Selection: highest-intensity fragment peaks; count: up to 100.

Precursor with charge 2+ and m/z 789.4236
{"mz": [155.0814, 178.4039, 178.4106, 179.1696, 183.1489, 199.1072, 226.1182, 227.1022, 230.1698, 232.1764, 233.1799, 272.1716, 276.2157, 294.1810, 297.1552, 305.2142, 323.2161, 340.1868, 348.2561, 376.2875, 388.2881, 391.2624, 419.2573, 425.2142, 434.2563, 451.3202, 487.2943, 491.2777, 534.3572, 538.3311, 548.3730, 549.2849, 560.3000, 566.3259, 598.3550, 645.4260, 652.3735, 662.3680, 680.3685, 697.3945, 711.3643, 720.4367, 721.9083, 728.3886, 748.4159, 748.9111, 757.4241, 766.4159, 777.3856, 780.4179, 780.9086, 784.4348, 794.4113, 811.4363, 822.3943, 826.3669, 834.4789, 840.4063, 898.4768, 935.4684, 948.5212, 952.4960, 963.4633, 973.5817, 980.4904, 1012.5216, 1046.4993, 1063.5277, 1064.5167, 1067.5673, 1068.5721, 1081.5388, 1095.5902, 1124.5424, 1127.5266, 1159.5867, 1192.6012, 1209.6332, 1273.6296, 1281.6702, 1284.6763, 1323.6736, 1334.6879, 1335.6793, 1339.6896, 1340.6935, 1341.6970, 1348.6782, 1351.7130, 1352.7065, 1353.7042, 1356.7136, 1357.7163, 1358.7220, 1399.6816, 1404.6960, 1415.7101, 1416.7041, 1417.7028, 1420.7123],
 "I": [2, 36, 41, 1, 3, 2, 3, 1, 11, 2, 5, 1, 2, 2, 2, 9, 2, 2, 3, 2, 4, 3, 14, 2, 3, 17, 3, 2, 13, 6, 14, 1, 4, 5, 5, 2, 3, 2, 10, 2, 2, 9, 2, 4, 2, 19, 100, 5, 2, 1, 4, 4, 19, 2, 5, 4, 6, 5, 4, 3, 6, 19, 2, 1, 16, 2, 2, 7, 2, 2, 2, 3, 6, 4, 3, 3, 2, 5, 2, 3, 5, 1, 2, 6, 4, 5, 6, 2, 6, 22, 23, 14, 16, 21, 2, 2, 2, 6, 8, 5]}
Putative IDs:
  [TMTpro]-NFNNWM[Oxidation]K[TMTpro] (almost certain, 99%)
PTMs: a TMTpro tag on the N-terminus, oxidation on M6 and a TMTpro tag on K7; Chemical formula: C59[13C]14H110N14[15N]4O18S; Calculated mass: 1576.8317 Da; Share of listed intensity explained: 43%; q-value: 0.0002; Neutral mass: 1576.833 Da; Stretches of unproven order: none
Annotation:
451.3202	y1
598.3550	y2
784.4348	y3
898.4768	y4
1012.5216	y5
1159.5867	y6
419.2573	b1
566.3259	b2
680.3685	b3
794.4113	b4
980.4904	b5
1127.5266	b6
534.3572	y2-CH4SO
720.4367	y3-CH4SO
834.4789	y4-CH4SO
948.5212	y5-CH4SO
1095.5902	y6-CH4SO
777.3856	b4-NH3
963.4633	b5-NH3
1063.5277	b6-CH4SO
391.2624	a1
538.3311	a2
652.3735	a3
766.4159	a4
952.4960	a5
757.4241	precursor-CH4SO++
780.4179	precursor-H2O++
780.9086	precursor-NH3++
305.2142	intact tag

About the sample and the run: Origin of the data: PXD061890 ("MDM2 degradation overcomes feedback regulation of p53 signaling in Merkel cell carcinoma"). The sample was obtained from Homo sapiens. For digestion, trypsin was used. Spectra were acquired by HCD fragmentation; the instrument was Orbitrap Fusion Lumos.